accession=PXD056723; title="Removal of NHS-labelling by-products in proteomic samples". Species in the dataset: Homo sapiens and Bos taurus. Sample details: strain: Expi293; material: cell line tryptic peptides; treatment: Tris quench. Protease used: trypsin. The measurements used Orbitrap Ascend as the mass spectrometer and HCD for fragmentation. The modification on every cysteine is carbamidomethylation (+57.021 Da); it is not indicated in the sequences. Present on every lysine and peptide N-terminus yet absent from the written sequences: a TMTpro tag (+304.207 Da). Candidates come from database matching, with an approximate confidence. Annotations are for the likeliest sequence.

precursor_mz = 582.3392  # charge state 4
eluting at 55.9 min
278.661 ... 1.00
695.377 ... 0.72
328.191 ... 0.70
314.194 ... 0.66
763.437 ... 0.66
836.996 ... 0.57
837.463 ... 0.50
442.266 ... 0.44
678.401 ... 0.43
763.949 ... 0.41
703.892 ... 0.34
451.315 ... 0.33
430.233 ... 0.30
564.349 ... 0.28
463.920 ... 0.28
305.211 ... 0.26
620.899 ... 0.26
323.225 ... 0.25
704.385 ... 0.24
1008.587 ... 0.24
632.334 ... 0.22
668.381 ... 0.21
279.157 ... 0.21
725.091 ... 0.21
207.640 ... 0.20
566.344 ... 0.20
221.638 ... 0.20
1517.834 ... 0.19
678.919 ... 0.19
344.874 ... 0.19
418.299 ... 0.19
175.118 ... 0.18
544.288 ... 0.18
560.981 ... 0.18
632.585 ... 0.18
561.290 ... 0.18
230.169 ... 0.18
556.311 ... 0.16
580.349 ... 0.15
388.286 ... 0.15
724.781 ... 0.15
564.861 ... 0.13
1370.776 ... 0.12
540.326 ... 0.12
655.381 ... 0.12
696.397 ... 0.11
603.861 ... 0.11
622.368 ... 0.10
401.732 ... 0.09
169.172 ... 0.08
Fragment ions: y1 (451.315), b1 (442.266), b1++ (221.638), b2 (556.311), b2++ (278.661), b3 (655.381), b3++ (328.191), b4++ (401.732), b5++ (430.233), b7++ (544.288), whole tag (305.211)
Hits:
1) HNVFGLDLKENK (99%)
Modified residues: only the fixed ones
Elemental formula: C87[13C]21H175N21[15N]6O28
Cleavages seen: 7 of 11
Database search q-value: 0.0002
Taxon: Bos taurus
Stretches of unproven order: L6-D7, L8-N11